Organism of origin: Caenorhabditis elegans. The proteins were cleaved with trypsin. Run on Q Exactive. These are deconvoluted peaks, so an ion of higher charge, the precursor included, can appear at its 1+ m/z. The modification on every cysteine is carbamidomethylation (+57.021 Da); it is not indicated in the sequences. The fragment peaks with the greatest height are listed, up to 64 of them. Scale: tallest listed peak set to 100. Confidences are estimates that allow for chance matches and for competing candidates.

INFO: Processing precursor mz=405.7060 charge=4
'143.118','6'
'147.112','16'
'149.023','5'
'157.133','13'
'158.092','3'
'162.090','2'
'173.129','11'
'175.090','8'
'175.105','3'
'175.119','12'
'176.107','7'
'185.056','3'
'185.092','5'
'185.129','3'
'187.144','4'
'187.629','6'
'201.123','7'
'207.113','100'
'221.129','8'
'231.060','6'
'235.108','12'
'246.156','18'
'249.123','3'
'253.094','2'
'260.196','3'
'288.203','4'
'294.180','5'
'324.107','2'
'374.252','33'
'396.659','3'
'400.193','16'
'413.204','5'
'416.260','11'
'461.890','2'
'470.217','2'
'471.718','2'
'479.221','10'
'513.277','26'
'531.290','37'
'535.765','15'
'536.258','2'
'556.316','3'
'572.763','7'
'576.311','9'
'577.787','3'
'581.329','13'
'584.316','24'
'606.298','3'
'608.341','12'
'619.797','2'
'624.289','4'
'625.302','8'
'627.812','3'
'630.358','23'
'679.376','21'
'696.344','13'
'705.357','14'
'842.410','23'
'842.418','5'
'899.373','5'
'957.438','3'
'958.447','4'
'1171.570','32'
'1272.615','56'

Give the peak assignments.
147.112: y1, 374.252: y3, 187.629: y3²⁺, 576.311: y5, 705.357: y6, 842.410: y7, 957.438: y8, 479.221: y8²⁺, 535.765: y9²⁺, 1171.570: y10, 1272.615: y11, 201.123: b2, 470.217: y8-H2O²⁺, 627.812: y11-H2O²⁺, 173.129: a2

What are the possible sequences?
1) ISFTTLDHESDARK (99%)

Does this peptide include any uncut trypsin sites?
After R13; 1 in total.

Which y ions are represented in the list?
y1, y3, y5, y6, y7, y8, y9, y10 and y11.